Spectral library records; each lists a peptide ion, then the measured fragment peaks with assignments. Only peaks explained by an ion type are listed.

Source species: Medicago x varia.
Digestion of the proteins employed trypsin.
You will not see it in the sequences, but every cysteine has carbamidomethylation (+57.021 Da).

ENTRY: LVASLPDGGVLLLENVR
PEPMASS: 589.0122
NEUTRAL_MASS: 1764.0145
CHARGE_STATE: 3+
#MZ;RA (%);Annotation
102.056;6;imm. E
173.129;5;int. SL-28
175.119;21;y1
185.165;49;a2
186.123;4;int. NV-28
199.180;22;int. LL-28
201.124;6;int. SL
213.087;9;int. PD
213.160;22;b2
214.118;5;int. NV
227.175;13;int. LL
270.110;5;int. PDG
274.187;6;y2
284.197;7;b3
327.130;9;int. PDGG
353.219;10;b4-18
388.229;22;y3
426.200;19;int. PDGGV
466.303;7;b5-18
484.314;4;b5
517.273;59;y4
539.281;13;int. PDGGVL
630.358;100;y5
641.365;6;y12^2
743.441;71;y6
782.443;4;a9
792.425;5;b9-18
810.435;11;b9
856.525;54;y7
891.493;9;b10-18
909.508;4;b10
1281.717;4;y12
$$$$
Estimated confidence: 0.99

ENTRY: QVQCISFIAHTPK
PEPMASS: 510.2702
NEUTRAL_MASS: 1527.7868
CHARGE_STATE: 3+
#MZ;RA (%);Annotation
101.071;38;a1
110.071;32;imm. H
120.081;100;imm. F
129.102;43;y1-18
130.086;16;y1-17
133.043;11;imm. C(cam)
147.113;38;y1
183.113;85;int. IS-18
200.139;39;a2
201.123;13;int. IS
211.107;36;b2-17
226.154;13;y2-18
228.134;65;b2
239.113;19;int. HT
244.165;40;y2
327.204;17;y3-18
338.184;11;b3-18
345.214;27;y3
423.234;15;int. IAHT
464.261;14;y4-18
498.211;31;b4-18
535.300;32;y5-18
553.308;45;y5
666.395;35;y6
698.330;32;b6-18
813.465;22;y7
900.492;69;y8
1013.588;17;y9
1284.642;25;y11-17
$$$$
Estimated confidence: 0.99

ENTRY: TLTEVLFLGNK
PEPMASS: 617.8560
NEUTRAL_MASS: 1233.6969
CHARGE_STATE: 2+
#MZ;RA (%);Annotation
102.055;3;imm. E
120.081;30;imm. F
129.102;21;y1-18
130.086;5;y1-17
143.118;5;int. LG-28
147.113;12;y1
171.113;3;int. LG
185.165;3;int. VL-28
187.144;100;a2
197.128;3;b2-18
203.102;8;int. TE-28
213.086;3;int. TE-18
213.159;3;int. VL
215.139;29;b2
231.098;14;int. TE
261.158;15;y2
298.177;6;b3-18
316.186;4;b3
318.177;16;y3
330.166;10;int. TEV
360.228;2;int. VLF
427.219;4;b4-18
431.262;17;y4
443.249;4;int. LTEV
526.287;4;b5-18
578.330;20;y5
691.416;20;y6
790.485;18;y7
919.525;11;y8
1020.574;31;y9
$$$$
Estimated confidence: 0.99